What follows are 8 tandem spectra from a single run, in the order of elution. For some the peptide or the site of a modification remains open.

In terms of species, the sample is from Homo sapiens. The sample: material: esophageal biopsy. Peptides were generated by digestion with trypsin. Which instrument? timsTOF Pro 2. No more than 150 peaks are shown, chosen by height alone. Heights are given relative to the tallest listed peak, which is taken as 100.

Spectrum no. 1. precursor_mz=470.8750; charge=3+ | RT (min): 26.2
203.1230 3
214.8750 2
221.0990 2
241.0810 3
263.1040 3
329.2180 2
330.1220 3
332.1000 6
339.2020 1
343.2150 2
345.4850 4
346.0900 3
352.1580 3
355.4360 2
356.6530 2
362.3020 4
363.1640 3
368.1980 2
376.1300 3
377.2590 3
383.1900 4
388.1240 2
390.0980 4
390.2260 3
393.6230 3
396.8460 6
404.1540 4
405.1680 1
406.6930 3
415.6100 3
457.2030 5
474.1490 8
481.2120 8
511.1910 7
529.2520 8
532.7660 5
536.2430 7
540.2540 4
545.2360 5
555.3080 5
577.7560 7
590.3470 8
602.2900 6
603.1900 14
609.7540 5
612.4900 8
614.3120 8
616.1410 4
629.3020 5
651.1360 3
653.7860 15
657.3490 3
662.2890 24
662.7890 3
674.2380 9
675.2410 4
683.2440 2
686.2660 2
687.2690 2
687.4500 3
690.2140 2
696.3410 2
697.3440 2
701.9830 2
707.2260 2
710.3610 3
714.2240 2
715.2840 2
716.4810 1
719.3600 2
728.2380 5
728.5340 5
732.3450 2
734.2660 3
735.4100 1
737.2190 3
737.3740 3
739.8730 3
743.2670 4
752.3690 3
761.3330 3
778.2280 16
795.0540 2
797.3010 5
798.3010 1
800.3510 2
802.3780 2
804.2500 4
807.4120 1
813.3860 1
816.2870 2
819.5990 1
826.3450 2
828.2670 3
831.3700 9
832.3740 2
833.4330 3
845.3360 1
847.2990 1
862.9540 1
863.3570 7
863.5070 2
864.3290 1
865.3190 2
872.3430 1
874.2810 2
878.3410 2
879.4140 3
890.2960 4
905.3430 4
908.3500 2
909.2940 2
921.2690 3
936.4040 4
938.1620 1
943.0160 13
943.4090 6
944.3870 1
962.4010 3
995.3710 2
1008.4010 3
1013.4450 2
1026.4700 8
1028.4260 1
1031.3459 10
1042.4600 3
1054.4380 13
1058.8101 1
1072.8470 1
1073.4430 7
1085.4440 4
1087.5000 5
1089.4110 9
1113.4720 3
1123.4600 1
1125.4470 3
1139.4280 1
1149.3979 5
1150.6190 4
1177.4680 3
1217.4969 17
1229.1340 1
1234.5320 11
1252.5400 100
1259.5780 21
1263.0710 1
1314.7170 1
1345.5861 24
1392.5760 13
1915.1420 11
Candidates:
1) SAYQEAM[Oxidation]DISKK with an aluminium ion in place of three protons (+23.958 Da) (unlocalised), 90%
Peak assignments:
  329.2180 internal ISK
  363.1640 internal AYQ
  481.2120 y8^2+
  536.2430 y9-H2O^2+
  545.2360 y9^2+
  590.3470 y5
  603.1900 b5
  653.7860 y11-NH3^2+
  662.2890 y11^2+
  662.7890 y11^2+ isotope
  674.2380 b6
  675.2410 b6 isotope
  719.3600 y6-H2O
  737.3740 y6
  804.2500 b7-NH3
  943.4090 y8-H2O
  944.3870 y8-NH3
  1031.3459 b9-H2O
  1234.5320 y10-H2O
  1252.5400 y10
  1259.5780 y11-CH4SO

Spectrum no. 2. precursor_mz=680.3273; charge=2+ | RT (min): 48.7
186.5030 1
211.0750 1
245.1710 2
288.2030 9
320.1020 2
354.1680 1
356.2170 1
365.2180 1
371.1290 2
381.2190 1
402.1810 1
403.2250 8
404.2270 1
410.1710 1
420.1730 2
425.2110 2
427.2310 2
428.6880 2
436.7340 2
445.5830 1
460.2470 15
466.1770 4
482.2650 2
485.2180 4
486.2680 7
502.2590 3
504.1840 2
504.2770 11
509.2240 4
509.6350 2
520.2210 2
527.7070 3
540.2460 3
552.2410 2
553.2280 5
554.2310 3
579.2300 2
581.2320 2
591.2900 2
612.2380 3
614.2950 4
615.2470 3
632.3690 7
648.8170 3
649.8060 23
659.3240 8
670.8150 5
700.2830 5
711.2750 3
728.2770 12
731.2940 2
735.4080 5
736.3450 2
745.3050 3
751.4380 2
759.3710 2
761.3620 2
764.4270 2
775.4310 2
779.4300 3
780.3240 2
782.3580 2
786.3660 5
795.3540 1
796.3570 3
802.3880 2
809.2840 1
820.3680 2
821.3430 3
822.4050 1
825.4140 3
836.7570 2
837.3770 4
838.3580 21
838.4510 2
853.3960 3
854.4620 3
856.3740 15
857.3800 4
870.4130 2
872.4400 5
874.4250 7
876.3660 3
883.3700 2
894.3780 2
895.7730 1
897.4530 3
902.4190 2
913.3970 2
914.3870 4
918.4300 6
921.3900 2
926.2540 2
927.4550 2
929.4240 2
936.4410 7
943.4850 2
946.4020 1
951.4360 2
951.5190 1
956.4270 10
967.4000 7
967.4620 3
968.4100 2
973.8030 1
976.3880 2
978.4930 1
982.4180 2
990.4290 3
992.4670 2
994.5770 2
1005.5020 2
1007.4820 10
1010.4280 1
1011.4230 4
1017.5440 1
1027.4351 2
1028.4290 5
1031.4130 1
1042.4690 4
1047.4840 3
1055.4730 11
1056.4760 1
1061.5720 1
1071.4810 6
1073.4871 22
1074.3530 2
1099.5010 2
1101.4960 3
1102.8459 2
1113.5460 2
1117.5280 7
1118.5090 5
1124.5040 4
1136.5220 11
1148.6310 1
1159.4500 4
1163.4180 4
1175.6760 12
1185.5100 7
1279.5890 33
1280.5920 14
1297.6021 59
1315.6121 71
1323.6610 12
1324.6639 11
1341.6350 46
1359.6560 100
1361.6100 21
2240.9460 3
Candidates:
1) EIAQDFKTDLR with an aluminium ion in place of three protons (+23.958 Da); the site is not settled, 40%
Peak assignments:
  288.2030 y2
  381.2190 y6-H2O^2+
  403.2250 y3
  404.2270 y3 isotope
  420.1730 b7-NH3^2+
  428.6880 b7^2+
  486.2680 y4-H2O
  504.2770 y4
  632.3690 y5
  700.2830 a6
  728.2770 b6
  779.4300 y6
  838.3580 b7-H2O
  856.3740 b7
  857.3800 b7 isotope
  918.4300 y7
  1099.5010 y9-H2O
  1117.5280 y9
  1185.5100 b10

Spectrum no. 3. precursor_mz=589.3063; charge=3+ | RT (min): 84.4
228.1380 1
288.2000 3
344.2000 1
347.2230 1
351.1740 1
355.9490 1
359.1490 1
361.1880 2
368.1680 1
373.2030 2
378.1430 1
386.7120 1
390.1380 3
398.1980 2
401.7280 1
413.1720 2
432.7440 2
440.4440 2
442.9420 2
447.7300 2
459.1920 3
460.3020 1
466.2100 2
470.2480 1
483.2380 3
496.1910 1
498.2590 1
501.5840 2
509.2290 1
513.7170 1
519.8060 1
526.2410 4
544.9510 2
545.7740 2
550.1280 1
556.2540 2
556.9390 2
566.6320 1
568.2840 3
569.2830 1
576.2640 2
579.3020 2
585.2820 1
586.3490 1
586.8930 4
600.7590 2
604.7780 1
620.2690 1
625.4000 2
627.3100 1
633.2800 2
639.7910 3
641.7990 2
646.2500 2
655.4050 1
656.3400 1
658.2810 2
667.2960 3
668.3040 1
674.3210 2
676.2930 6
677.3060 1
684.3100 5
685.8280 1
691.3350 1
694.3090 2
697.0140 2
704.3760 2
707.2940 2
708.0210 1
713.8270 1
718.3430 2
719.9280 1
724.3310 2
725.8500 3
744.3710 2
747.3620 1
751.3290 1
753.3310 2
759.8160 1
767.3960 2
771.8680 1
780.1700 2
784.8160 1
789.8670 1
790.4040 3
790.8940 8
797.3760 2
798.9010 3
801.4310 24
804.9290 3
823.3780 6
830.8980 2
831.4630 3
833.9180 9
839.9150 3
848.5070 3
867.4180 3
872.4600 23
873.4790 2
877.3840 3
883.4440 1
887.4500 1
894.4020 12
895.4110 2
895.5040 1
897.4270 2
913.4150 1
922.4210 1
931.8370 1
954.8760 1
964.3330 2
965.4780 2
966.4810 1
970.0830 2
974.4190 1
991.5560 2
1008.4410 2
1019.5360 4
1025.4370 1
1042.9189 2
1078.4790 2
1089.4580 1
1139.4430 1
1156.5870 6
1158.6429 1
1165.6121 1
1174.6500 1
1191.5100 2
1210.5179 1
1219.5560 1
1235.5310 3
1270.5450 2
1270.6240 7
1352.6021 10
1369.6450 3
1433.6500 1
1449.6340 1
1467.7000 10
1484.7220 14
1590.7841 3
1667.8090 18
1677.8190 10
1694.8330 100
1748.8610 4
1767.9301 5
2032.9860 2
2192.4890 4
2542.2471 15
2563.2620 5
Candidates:
1) VSLD[Dehydrated]VNHFAPDELTVK, 50%
2) VS[Dehydrated]LDVNHFAPDELTVK, 35%
Peak assignments (first sequence):
  347.2230 y3
  447.7300 b8^2+
  460.3020 y4
  483.2380 b9^2+
  627.3100 y11-NH3^2+
  704.3760 y6
  747.3620 b7
  790.4040 y14^2+
  801.4310 y7
  833.9180 y15^2+
  872.4600 y8
  965.4780 b9
  966.4810 b9 isotope
  1019.5360 y9
  1156.5870 y10
  1270.6240 y11

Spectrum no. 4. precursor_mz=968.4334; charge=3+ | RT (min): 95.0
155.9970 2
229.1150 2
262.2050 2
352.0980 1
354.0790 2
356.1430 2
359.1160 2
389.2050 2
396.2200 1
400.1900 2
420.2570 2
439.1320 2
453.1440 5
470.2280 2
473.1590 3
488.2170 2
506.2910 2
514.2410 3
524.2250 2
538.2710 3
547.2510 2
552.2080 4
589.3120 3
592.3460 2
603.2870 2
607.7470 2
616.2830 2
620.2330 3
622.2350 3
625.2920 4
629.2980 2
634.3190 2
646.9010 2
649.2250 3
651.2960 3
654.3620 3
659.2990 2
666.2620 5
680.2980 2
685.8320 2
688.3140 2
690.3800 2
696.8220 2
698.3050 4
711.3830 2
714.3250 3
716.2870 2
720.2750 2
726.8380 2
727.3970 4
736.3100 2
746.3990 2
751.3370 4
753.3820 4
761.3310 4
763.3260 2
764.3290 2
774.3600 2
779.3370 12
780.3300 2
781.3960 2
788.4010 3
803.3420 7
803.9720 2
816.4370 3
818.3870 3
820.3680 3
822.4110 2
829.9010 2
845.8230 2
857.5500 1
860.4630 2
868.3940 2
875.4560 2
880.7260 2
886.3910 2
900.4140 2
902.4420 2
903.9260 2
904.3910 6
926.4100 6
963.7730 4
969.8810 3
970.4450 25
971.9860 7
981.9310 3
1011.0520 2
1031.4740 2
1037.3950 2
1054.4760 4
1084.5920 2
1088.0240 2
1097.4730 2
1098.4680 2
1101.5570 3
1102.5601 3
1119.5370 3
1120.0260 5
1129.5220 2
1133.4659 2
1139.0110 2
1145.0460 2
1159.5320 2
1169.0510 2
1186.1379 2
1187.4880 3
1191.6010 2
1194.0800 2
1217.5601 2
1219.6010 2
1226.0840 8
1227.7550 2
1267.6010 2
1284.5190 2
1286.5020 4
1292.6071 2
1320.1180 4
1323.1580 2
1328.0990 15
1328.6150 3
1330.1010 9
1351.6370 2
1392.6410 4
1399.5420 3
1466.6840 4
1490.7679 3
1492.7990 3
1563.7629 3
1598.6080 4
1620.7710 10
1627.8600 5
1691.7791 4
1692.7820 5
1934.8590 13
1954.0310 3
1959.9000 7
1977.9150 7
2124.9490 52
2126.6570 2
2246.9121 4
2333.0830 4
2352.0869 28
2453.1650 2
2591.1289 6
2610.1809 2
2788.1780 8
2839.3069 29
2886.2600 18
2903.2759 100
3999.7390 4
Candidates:
1) TM[Dioxidation]GMVNIFNGDADLSGM[Oxidation]TWSHGLSVSK, 75%
2) TMGM[Dioxidation]VNIFNGDADLSGM[Oxidation]TWSHGLSVSK, 10%
Peak assignments (first sequence):
  352.0980 internal M[Dioxidation]GM
  359.1160 internal GDAD
  453.1440 b4
  552.2080 b5
  616.2830 y11-NH3^2+
  649.2250 b6-NH3
  666.2620 b6
  688.3140 y13-NH3^2+
  696.8220 y13^2+
  727.3970 y7
  753.3820 y14^2+
  761.3310 b7-H2O
  779.3370 b7
  903.9260 y17^2+
  926.4100 b8
  1054.4760 y20-NH3^2+
  1097.4730 b10
  1098.4680 b10 isotope
  1101.5570 y10
  1102.5601 y10 isotope
  1119.5370 y21^2+
  1194.0800 y23-CH4SO^2+
  1217.5601 y23-NH3^2+
  1226.0840 y23^2+
  1320.1180 y25^2+
  1392.6410 y13
  1620.7710 y15
  1691.7791 y16
  1692.7820 y16 isotope
  1959.9000 y19-H2O
  1977.9150 y19
  2124.9490 y20
  2352.0869 y22
  2903.2759 precursor

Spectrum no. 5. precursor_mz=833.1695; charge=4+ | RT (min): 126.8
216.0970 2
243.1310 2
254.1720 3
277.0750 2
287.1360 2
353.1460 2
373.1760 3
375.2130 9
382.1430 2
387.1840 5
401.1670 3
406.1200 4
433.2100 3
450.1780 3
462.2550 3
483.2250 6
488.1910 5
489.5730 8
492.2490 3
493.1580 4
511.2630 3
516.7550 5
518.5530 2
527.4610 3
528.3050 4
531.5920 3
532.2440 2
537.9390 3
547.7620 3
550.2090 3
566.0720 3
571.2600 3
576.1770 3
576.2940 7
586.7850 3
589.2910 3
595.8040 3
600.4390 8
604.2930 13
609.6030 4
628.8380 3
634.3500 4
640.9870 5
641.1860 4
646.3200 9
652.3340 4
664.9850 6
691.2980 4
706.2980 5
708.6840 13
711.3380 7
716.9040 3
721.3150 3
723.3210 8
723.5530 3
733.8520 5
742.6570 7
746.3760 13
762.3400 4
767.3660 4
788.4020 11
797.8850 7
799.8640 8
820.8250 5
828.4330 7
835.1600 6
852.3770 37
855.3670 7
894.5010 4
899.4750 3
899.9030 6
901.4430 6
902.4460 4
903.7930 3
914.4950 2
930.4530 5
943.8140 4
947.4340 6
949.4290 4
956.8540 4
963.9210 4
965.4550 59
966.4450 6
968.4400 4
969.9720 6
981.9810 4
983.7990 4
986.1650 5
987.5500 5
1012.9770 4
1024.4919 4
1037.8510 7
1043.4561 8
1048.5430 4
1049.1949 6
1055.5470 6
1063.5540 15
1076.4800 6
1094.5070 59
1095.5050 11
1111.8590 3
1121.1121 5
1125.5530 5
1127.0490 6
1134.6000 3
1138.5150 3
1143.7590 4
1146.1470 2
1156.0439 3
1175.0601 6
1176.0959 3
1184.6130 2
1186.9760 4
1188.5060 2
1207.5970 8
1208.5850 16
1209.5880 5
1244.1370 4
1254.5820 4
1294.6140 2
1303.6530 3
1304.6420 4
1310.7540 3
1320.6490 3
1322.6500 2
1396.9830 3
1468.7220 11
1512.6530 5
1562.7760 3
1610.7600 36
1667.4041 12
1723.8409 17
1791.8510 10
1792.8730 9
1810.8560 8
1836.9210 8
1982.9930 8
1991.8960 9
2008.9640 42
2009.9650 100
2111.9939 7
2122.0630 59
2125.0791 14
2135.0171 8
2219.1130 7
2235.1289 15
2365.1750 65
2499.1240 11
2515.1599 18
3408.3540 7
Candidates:
1) IVKPN[Ammonia-loss]GEKPDEFESGISQALLELEM[Oxidation]NSDLK, 30%
Peak assignments:
  216.0970 internal SQ
  243.1310 internal LE
  387.1840 internal ESGI
  462.2550 y4
  483.2250 y8^2+
  489.5730 b13^3+
  576.2940 y5
  595.8040 b11^2+
  604.2930 y10^2+
  706.2980 y6-NH3
  723.3210 y6
  733.8520 b13^2+
  852.3770 y7
  947.4340 y8-H2O
  965.4550 y8
  969.9720 b18^2+
  1076.4800 y9-H2O
  1094.5070 y9
  1095.5050 y9 isotope
  1207.5970 y10
  1303.6530 y11-NH3
  1320.6490 y11
  1610.7600 b15
  1723.8409 b16
  1810.8560 b17
  2009.9650 b19
  2219.1130 b21-NH3
  2365.1750 b22

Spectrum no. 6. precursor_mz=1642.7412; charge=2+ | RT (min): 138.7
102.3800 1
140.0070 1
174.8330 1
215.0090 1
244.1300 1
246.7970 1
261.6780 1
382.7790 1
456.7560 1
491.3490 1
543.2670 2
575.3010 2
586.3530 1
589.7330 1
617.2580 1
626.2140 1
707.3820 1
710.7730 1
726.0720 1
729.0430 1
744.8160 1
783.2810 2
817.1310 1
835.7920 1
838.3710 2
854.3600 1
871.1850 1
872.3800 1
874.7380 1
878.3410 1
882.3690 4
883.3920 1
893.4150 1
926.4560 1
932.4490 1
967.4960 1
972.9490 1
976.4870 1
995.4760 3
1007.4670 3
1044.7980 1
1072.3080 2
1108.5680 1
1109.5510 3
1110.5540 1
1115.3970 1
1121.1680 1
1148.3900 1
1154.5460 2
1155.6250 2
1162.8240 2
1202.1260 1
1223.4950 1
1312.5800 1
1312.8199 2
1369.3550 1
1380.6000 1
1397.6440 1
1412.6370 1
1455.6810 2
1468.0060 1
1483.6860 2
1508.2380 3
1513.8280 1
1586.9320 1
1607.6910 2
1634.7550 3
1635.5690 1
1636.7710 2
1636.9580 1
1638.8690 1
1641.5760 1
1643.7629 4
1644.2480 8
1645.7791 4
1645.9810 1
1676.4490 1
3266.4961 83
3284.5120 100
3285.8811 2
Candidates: no confident match

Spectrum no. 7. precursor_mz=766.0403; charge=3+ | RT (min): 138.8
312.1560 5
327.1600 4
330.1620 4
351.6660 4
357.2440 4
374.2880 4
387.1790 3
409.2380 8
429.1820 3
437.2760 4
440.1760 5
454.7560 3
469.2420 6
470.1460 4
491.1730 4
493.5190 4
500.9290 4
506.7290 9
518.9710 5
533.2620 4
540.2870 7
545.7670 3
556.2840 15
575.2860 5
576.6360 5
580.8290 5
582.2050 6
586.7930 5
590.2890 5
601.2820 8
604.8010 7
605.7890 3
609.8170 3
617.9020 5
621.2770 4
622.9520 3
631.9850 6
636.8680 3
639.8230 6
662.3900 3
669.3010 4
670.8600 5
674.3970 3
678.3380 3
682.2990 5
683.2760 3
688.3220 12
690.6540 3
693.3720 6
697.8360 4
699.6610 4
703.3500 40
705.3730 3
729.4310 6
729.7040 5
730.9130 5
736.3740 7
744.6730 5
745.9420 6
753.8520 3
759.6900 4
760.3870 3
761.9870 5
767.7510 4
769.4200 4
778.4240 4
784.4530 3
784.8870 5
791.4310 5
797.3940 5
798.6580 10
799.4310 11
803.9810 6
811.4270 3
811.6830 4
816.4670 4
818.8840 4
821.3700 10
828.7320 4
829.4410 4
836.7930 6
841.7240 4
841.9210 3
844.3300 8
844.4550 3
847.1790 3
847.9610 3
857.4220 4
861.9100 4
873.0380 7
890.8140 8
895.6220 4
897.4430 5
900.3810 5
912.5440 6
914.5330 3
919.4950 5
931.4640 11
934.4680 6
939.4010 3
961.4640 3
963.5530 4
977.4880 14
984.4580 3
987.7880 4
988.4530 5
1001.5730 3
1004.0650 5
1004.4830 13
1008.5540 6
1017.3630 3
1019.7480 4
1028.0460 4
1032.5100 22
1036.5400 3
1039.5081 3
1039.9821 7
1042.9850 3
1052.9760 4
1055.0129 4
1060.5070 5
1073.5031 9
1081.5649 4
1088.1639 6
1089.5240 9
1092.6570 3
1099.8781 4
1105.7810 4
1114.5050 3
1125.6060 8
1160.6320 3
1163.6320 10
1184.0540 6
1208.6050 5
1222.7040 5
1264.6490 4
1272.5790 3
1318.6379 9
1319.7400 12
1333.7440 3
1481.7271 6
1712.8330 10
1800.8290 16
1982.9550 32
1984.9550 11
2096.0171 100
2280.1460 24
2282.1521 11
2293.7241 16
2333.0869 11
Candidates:
1) SIIW[Trp->Kynurenin]RPSFSEGTDLFSFFR, 35%
Peak assignments:
  312.1560 internal TDL-H2O
  330.1620 internal TDL
  556.2840 y4
  601.2820 y10-NH3^2+
  703.3500 y5
  797.3940 b14^2+
  816.4670 a7
  818.8840 y14^2+
  844.4550 b7
  931.4640 y7
  1032.5100 y8
  1039.5081 y17-H2O^2+
  1039.9821 y17-NH3^2+
  1089.5240 y9
  1982.9550 y16
  2096.0171 y17

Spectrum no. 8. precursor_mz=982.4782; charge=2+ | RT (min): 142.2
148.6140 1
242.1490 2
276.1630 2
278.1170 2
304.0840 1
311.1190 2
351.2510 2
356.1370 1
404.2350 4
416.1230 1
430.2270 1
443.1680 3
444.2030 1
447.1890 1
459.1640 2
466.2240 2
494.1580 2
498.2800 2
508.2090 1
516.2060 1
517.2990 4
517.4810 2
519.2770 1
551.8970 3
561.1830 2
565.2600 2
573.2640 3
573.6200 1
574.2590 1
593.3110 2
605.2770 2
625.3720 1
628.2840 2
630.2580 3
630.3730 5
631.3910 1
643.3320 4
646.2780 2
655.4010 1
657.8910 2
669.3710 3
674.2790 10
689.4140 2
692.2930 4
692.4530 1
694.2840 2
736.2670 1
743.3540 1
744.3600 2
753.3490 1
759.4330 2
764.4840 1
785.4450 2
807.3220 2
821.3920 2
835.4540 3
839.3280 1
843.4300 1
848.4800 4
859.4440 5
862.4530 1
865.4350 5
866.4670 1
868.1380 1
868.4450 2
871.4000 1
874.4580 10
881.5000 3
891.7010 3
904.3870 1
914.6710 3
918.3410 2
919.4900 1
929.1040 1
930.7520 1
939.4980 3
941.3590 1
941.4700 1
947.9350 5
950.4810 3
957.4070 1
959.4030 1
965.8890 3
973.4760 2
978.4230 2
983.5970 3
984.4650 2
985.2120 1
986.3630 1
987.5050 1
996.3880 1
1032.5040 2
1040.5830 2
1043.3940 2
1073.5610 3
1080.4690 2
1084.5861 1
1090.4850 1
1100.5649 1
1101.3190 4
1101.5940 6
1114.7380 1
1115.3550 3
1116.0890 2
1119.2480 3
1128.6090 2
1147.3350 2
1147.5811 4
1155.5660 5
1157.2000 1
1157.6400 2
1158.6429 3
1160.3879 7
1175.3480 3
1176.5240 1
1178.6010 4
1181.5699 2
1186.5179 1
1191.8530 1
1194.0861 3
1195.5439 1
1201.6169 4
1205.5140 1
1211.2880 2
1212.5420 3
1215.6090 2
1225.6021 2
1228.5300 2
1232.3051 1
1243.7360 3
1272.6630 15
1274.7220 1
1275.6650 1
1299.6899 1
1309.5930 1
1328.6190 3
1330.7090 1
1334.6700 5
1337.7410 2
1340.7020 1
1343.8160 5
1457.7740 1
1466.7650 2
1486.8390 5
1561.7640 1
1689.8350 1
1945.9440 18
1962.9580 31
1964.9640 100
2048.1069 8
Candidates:
1) SM[Oxidation]GEGTIN[Deamidated]GLLDELLQTR, 55%
Peak assignments:
  276.1630 y2
  517.2990 y4
  561.1830 b6-H2O
  628.2840 b7-CH4SO
  674.2790 b7-H2O
  692.2930 b7
  759.4330 y6
  807.3220 b8
  865.4350 y16^2+
  874.4580 y7
  950.4810 precursor-CH4SO^2+
  959.4030 b10-H2O
  973.4760 precursor-H2O^2+
  1090.4850 b11
  1157.6400 y10
  1158.6429 y10 isotope
  1205.5140 b12
  1272.6630 y11
  1486.8390 y13